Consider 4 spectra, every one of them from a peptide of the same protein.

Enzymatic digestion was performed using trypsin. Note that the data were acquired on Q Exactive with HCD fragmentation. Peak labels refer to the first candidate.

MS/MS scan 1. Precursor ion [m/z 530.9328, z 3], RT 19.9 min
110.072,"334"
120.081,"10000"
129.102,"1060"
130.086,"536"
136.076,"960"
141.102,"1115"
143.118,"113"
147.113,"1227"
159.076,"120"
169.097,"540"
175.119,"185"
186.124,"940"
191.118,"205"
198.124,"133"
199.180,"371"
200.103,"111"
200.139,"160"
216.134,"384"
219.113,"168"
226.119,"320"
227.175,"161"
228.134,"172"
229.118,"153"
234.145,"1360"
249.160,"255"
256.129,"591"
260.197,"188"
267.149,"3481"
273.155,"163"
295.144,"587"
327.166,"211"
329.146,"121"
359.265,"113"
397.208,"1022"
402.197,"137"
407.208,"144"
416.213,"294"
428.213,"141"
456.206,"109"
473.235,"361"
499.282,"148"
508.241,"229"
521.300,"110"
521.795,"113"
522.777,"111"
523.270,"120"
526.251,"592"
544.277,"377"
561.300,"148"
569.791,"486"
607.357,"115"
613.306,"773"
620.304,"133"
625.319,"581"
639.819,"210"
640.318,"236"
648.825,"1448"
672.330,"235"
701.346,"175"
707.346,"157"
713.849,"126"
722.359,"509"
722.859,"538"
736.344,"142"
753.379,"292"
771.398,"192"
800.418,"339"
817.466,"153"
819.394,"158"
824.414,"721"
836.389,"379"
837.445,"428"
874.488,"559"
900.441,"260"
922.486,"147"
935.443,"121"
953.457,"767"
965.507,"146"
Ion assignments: 147.113 -> y1 +K; 234.145 -> y2 +S; 397.208 -> y3 +Y; 526.251 -> y4 +E; 625.319 -> y5 +V; 753.379 -> y6 +Q; 824.414 -> y7 +A; 953.457 -> y8 +E; 569.791 -> y9^2+ +K[Carbamidomethyl]; 613.306 -> y10^2+ +S; 648.825 -> y11^2+ +A; 722.359 -> y12^2+ +F; 295.144 -> b2 +FF; 129.102 -> y1-H2O; 130.086 -> y1-NH3; 216.134 -> y2-H2O; 508.241 -> y4-H2O; 736.344 -> y6-NH3; 935.443 -> y8-H2O; 639.819 -> y11-H2O^2+; 267.149 -> a2; 159.076 -> int AS; 191.118 -> int FA-CO; 200.103 -> int AQ; 200.139 -> int QV-CO; 219.113 -> int FA; 228.134 -> int QV; 229.118 -> int VE; 273.155 -> int SK[Carbamidomethyl]; 329.146 -> int EAQ; 402.197 -> int SK[Carbamidomethyl]E; 428.213 -> int EAQV; 473.235 -> int ASK[Carbamidomethyl]E; 120.081 -> imm(F); 136.076 -> imm(Y); 640.318 -> y11-H2O^2+ 13C; 722.859 -> y12^2+ 13C
Top hit: FFASK[Carbamidomethyl]EAQVEYSK
How sure: 0.90

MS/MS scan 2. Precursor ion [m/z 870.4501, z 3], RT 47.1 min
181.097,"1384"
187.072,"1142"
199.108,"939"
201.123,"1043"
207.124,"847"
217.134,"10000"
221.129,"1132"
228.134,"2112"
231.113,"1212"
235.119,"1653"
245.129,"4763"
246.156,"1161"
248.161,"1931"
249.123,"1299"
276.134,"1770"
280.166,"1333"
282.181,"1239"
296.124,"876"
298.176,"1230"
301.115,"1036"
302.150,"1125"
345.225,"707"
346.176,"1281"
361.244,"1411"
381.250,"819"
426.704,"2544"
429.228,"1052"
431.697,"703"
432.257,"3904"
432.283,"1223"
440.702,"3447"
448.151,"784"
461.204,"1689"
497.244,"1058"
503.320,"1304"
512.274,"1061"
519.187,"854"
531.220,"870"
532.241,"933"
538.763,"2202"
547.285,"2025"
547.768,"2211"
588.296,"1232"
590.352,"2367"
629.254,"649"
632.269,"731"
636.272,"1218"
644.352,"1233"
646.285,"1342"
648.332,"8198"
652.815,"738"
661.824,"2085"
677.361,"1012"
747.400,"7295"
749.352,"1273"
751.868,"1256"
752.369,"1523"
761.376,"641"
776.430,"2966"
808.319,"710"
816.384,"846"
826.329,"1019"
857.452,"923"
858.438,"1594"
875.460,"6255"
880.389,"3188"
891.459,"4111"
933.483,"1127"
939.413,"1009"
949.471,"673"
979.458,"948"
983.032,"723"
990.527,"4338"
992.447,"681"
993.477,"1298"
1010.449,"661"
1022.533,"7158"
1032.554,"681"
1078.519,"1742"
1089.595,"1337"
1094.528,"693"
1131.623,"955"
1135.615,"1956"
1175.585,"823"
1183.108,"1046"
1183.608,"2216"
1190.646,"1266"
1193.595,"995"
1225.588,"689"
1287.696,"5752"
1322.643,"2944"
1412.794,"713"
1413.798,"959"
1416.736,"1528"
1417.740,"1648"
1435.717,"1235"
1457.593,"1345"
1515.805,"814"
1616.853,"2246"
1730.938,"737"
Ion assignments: 248.161 -> y2 +TK; 361.244 -> y3 +L; 432.283 -> y4 +A; 503.320 -> y5 +A; 590.352 -> y6 +S; 776.430 -> y7 +W; 891.459 -> y8 +D; 990.527 -> y9 +V; 1089.595 -> y10 +V; 1190.646 -> y11 +T; 1287.696 -> y12 +P; 644.352 -> y12^2+; 1416.736 -> y13 +E; 1515.805 -> y14 +V; 1616.853 -> y15 +T; 1183.108 -> y22^2+; 245.129 -> b2 +PF; 346.176 -> b3 +T; 461.204 -> b4 +D; 532.241 -> b5 +A; 646.285 -> b6 +N; 880.389 -> b8 +PH; 440.702 -> b8^2+; 993.477 -> b9 +I; 497.244 -> b9^2+; 1094.528 -> b10 +T; 547.768 -> b10^2+; 1193.595 -> b11 +V; 1322.643 -> b12 +E; 661.824 -> b12^2+; 629.254 -> b6-NH3; 431.697 -> b8-H2O^2+; 538.763 -> b10-H2O^2+; 1175.585 -> b11-H2O; 588.296 -> b11-H2O^2+; 652.815 -> b12-H2O^2+; 751.868 -> b14-H2O^2+; 217.134 -> a2; 181.097 -> int PT-H2O; 187.072 -> int DA; 199.108 -> int PT; 201.123 -> int TV; 207.124 -> int PH-CO; 221.129 -> int FT-CO; 231.113 -> int FT-H2O; 235.119 -> int PH; 249.123 -> int FT; 280.166 -> int PTV-H2O; 298.176 -> int PTV; 301.115 -> int DAN; 512.274 -> int PTVVD; 677.361 -> int PHITVE; 752.369 -> b14-H2O^2+ 13C; 1183.608 -> y22^2+ 13C; 1417.740 -> y13 13C
Top hit: PFTDANPHITVEPTVVDWSAALTK
How sure: 0.99

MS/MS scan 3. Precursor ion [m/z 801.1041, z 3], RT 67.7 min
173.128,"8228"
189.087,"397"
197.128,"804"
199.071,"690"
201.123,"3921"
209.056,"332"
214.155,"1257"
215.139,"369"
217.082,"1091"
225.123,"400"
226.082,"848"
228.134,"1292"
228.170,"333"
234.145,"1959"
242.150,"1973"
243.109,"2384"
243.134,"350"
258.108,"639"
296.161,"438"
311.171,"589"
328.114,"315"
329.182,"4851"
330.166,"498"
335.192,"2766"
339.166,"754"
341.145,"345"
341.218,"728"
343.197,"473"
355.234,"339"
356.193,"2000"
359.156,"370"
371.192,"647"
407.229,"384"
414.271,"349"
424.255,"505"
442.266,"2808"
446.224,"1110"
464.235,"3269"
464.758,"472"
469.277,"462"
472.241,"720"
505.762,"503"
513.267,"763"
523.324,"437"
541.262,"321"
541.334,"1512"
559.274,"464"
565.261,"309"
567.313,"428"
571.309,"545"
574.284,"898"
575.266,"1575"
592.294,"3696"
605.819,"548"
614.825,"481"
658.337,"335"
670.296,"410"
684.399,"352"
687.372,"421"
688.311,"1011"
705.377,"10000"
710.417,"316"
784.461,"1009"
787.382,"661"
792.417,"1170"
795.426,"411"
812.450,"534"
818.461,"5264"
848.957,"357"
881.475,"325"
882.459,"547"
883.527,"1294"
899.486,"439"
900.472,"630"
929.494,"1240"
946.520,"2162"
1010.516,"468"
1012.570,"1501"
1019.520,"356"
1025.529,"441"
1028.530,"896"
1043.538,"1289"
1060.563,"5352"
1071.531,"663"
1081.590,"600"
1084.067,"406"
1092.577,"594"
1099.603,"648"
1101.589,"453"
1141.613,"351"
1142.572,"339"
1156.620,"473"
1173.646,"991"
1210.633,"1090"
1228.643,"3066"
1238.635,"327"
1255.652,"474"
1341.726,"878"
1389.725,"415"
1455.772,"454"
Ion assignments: 234.145 -> y2 +SK; 335.192 -> y3 +T; 464.235 -> y4 +E; 592.294 -> y5 +Q; 705.377 -> y6 +L; 818.461 -> y7 +I; 946.520 -> y8 +Q; 1060.563 -> y9 +N; 1173.646 -> y10 +I; 1389.725 -> y12 +SQ[Deamidated]; 201.123 -> b2 +TV; 329.182 -> b3 +Q; 442.266 -> b4 +I; 541.334 -> b5 +V; 784.461 -> b7 +KD; 883.527 -> b8 +V; 1012.570 -> b9 +E; 1099.603 -> b10 +S; 1228.643 -> b11 +Q[Deamidated]; 614.825 -> b11^2+; 1341.726 -> b12 +I; 1455.772 -> b13 +N; 792.417 -> b14^2+ +Q; 848.957 -> b15^2+ +I; 446.224 -> y4-H2O; 574.284 -> y5-H2O; 575.266 -> y5-NH3; 687.372 -> y6-H2O; 929.494 -> y8-NH3; 464.758 -> y8-H2O^2+; 1043.538 -> y9-NH3; 1156.620 -> y10-NH3; 1092.577 -> y19-NH3^2+; 1141.613 -> y20-H2O^2+; 311.171 -> b3-H2O; 424.255 -> b4-H2O; 523.324 -> b5-H2O; 1081.590 -> b10-H2O; 1210.633 -> b11-H2O; 605.819 -> b11-H2O^2+; 1025.529 -> b18-NH3^2+; 173.128 -> a2; 414.271 -> a4; 795.426 -> precursor-NH3^3+; 189.087 -> int TS; 199.071 -> int ES-H2O; 214.155 -> int QI-CO; 215.139 -> int Q[Deamidated]I-CO; 217.082 -> int ES; 228.134 -> int VQ; 228.170 -> int VK; 242.150 -> int QI; 243.109 -> int NQ; 243.134 -> int Q[Deamidated]I; 258.108 -> int QE; 330.166 -> int SQ[Deamidated]I; 341.145 -> int QET-H2O; 341.218 -> int VQI; 343.197 -> int VKD; 355.234 -> int QIL; 356.193 -> int INQ; 359.156 -> int QET; 371.192 -> int LQE; 469.277 -> int INQI; 472.241 -> int KDVE
Top hit: TVQIVKDVESQ[Deamidated]INQILQETSK
How sure: 0.99

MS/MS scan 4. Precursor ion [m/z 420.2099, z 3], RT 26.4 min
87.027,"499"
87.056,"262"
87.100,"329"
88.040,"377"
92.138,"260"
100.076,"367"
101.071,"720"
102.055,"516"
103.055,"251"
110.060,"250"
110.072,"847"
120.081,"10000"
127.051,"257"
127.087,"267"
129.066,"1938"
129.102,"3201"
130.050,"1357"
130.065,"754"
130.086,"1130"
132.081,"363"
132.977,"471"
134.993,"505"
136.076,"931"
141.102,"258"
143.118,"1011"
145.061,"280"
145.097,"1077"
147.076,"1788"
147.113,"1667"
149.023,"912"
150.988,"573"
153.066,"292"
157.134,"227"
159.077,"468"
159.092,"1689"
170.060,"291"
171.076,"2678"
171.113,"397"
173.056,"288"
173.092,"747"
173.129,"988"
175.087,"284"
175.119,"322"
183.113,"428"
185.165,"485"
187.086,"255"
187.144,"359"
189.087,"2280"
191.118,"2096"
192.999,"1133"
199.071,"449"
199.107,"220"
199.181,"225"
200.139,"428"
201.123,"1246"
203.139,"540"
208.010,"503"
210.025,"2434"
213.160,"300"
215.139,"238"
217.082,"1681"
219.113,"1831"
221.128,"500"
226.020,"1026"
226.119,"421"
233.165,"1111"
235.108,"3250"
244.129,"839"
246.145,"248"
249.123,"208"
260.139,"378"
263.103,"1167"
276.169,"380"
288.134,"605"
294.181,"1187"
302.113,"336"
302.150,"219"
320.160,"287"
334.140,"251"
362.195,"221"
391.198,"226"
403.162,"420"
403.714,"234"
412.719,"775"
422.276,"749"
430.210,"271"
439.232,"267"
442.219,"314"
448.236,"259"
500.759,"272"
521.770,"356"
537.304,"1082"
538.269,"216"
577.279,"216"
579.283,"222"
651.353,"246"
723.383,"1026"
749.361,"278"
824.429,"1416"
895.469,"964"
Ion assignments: 147.113 -> y1 +K; 294.181 -> y2 +F; 422.276 -> y3 +K; 537.304 -> y4 +D; 723.383 -> y5 +W; 362.195 -> y5^2+; 824.429 -> y6 +T; 412.719 -> y6^2+; 895.469 -> y7 +A; 448.236 -> y7^2+; 521.770 -> y8^2+ +F; 579.283 -> y9^2+ +D; 217.082 -> b2 +TD; 129.102 -> y1-H2O; 130.086 -> y1-NH3; 276.169 -> y2-H2O; 403.714 -> y6-H2O^2+; 439.232 -> y7-H2O^2+; 199.071 -> b2-H2O; 189.087 -> a2; 302.150 -> int FAT-H2O; 320.160 -> int FAT; 334.140 -> int DFA; 391.198 -> int DKF; 403.162 -> int TWD; 430.210 -> int WDK; 577.279 -> int WDKF; 88.040 -> imm(D); 120.081 -> imm(F); 159.092 -> imm(W)
Top hit: TDFATWDKFK
How sure: 0.99

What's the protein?
Extracellular solute-binding protein family 1 (Cthe_1020, A3DE73, Acetivibrio thermocellus).

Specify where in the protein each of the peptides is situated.
PFTDANPHITVEPTVVDWSAALTK (73-96), TDFATWDKFK (183-192), FFASKEAQVEYSK (355-367), TVQIVKDVESQINQILQETSK (439-459).

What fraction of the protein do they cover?
The sequence coverage is 68 of 459 residues, equal to 15%.